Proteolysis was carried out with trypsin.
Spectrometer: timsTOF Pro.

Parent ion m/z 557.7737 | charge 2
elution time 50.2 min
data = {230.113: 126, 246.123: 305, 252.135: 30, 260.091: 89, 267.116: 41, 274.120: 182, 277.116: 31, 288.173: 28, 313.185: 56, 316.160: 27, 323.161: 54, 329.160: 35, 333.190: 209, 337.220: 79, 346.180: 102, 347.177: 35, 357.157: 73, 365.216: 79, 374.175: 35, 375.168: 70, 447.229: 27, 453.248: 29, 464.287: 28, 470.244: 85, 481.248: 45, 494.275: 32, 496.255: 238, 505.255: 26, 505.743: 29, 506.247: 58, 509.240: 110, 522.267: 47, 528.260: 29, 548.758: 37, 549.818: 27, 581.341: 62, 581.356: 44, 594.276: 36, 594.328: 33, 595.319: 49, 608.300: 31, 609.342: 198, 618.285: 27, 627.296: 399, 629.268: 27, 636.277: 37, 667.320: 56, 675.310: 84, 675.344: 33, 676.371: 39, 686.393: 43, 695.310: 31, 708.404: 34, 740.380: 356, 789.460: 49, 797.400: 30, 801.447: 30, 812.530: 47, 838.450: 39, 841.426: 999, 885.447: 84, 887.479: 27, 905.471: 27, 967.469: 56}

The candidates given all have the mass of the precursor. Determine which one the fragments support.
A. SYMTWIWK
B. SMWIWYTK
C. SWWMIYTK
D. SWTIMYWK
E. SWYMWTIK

D
For the b and y ions, the match counts are 1 for A, 0 for B, 2 for C, 7 for D and 2 for E.

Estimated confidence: 99%
Annotated peaks:
y6	841.426
y4	627.296
y5	740.380
a2	246.123
y3	496.255
y2	333.190
b2	274.120
internal TIMY	509.240
internal TIM	346.180
b4-H2O	470.244
b3-H2O	357.157
b3	375.168
internal IMYW	594.276
y7-NH3++	505.743
y7-H2O++	505.255